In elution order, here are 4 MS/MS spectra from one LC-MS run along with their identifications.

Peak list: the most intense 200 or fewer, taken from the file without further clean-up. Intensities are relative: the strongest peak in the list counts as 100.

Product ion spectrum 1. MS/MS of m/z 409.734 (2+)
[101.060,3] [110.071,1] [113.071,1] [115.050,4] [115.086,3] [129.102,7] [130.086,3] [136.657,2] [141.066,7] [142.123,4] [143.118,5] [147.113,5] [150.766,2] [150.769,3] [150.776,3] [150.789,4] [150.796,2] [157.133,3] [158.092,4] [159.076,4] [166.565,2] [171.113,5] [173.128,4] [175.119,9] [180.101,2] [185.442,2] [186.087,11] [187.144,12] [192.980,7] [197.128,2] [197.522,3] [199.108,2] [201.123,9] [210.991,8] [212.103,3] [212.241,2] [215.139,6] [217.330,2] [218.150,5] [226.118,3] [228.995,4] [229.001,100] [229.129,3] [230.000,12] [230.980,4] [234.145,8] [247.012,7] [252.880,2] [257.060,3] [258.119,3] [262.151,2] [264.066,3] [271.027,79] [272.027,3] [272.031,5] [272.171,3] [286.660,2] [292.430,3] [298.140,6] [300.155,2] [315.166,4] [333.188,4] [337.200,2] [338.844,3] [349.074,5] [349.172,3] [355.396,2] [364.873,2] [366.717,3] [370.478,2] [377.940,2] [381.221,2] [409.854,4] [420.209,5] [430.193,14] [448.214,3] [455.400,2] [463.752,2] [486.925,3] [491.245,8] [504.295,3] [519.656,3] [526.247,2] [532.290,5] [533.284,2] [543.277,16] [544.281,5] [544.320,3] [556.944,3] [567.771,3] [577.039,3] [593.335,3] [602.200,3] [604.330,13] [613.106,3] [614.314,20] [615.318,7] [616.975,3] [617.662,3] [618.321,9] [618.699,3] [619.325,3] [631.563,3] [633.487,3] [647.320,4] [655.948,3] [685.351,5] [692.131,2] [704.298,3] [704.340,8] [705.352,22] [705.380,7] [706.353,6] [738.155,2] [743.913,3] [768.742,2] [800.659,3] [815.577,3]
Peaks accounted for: 147.113 y1, 234.145 y2, 349.172 y3, 420.209 y4, 491.245 y5, 604.330 y6, 705.380 y7, 215.139 b2, 129.102 y1-H2O, 130.086 y1-NH3, 197.128 b2-H2O, 187.144 a2
Leading candidate: ITIAADSK (confidence 0.90)
Chemical formula: C35H63N9O13 | Monoisotopic mass: 817.4545 Da | Protein match: Intraflagellar transport protein 57 (IFT57, Q2XQY7) | Position in protein: 297-304

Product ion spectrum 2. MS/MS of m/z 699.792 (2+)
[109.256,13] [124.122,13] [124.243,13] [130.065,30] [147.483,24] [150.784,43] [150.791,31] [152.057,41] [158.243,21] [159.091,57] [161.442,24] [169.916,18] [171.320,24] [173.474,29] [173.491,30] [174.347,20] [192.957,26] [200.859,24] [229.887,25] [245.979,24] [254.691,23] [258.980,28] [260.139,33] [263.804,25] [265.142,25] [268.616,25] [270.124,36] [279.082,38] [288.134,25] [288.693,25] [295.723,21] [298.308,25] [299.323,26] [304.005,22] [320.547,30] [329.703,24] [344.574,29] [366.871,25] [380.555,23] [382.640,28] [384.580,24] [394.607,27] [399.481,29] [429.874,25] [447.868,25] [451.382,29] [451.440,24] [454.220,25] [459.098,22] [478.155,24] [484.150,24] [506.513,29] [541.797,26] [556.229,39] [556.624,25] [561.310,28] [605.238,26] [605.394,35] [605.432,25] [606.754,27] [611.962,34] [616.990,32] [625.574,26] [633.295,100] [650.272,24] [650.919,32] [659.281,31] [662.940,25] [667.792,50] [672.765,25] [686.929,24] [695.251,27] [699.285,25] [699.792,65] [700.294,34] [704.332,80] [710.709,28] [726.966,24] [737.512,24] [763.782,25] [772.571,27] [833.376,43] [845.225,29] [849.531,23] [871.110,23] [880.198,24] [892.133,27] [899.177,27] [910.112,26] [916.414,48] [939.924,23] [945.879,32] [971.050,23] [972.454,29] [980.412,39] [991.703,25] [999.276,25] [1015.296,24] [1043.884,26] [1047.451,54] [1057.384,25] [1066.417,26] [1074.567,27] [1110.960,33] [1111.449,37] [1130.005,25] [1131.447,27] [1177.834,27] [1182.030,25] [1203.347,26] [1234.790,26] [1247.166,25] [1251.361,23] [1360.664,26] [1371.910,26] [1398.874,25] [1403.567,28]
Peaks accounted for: 633.295 y6, 704.332 y7, 833.376 y8, 980.412 y9, 556.229 y10 2+, 606.754 y11 2+, 288.134 b2, 695.251 b5, 916.414 y9-CH4SO, 1047.451 y10-CH4SO, 270.124 b2-H2O, 260.139 a2, 667.792 p-CH4SO 2+, 699.792 p 2+, 159.091 imm W, 700.294 p 2+ 13C
Leading candidate: WTMM(+15.99)EAGESGQR (confidence 0.98)
Chemical formula: C56H87N17O21S2 | Monoisotopic mass: 1397.5704 Da | Protein match: Uncharacterized protein (CHLRE_01g054850v5, A0A2K3E8A6) | Position in protein: 102-113

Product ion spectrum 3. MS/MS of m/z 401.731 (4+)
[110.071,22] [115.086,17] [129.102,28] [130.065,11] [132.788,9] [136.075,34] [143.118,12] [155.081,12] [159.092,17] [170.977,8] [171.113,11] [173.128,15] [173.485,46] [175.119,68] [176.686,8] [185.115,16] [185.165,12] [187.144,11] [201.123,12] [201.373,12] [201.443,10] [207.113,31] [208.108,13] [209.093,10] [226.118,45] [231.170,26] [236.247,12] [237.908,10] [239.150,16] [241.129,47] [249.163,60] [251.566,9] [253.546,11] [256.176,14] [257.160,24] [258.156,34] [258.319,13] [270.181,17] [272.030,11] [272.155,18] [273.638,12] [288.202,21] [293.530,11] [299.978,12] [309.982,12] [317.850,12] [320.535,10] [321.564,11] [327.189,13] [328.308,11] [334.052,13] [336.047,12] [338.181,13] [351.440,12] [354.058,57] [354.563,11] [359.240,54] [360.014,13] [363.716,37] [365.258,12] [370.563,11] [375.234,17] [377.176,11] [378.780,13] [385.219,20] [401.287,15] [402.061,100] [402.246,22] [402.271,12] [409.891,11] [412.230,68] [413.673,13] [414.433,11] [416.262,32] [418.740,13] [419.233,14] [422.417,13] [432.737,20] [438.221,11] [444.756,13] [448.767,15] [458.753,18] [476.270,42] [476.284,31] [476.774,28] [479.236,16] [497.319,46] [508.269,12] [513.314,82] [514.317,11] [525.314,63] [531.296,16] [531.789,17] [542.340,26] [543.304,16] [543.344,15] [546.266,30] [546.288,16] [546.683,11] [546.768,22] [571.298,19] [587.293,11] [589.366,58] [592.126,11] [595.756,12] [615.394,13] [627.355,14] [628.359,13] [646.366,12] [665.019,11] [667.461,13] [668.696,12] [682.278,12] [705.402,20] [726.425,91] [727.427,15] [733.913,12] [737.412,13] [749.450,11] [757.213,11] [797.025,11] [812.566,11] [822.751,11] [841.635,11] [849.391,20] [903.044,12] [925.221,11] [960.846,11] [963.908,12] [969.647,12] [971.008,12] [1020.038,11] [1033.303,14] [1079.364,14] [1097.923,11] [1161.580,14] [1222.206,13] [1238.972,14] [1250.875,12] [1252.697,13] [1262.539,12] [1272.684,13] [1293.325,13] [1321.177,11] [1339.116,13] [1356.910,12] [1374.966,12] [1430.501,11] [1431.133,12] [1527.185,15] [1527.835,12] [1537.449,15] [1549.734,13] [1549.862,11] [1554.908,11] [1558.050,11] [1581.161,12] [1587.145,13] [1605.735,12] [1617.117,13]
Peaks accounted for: 175.119 y1, 288.202 y2, 375.234 y3, 476.284 y4, 589.366 y5, 726.425 y6, 363.716 y6 2+, 476.270 y8 2+, 317.850 y8 3+, 258.156 b2, 412.230 b4, 525.314 b5, 327.189 b6 2+, 508.269 b9 2+, 418.740 y7-H2O 2+, 419.233 y7-NH3 2+, 531.296 y9-H2O 2+, 531.789 y9-NH3 2+, 241.129 b2-NH3, 338.181 b3-NH3, 497.319 a5, 110.071 imm H, 476.774 y8 2+ 13C, 727.427 y6 13C
Leading candidate: TRPGLQPQHLTSLR (confidence 0.99)
Chemical formula: C69H118N24O20 | Monoisotopic mass: 1602.8954 Da | Protein match: RNA 3'-terminal-phosphate cyclase (ATP) (CHLRE_01g053288v5, A0A2K3E872) | Position in protein: 44-57

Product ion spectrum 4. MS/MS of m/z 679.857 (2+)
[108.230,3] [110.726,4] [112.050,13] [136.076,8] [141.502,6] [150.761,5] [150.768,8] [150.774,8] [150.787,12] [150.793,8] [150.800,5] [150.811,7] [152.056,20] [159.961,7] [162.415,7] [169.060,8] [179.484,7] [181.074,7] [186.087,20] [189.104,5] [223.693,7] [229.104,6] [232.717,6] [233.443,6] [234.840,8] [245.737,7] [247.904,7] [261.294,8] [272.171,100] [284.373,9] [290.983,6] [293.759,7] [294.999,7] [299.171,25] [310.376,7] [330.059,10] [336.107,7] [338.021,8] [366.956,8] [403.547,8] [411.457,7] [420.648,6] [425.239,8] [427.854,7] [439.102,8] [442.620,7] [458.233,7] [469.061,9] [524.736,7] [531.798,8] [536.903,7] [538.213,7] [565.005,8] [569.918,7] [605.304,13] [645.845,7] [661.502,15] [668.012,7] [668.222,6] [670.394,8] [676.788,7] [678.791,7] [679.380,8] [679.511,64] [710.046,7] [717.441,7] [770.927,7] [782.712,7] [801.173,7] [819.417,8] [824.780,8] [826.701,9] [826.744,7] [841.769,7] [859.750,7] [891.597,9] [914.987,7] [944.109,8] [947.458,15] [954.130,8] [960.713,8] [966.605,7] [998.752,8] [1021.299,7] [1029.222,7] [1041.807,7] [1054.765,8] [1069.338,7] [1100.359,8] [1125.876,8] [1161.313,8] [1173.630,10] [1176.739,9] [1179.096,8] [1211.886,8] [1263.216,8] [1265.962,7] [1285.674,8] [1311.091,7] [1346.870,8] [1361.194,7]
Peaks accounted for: 272.171 y2, 458.233 y4, 605.304 y5, 947.458 y8, 1173.630 y10, 186.087 b2, 299.171 b3, 169.060 b2-NH3
Leading candidate: GQLLENVFADPR (confidence 0.99)
Chemical formula: C60H95N17O19 | Monoisotopic mass: 1357.6990 Da | Protein match: Pyruvate dehydrogenase E1 component subunit alpha (CHLRE_02g099850v5, A0A2K3E272) | Position in protein: 430-441

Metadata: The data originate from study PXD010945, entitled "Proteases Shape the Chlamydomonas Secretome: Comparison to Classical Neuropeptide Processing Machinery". The sample comes from Chlamydomonas reinhardtii. Sample details: material: soluble secretome of mating gametes; extract: SDS-PAGE gel slice, tryptic digest. Digestion of the proteins employed trypsin. Acquisition was done on Orbitrap Fusion.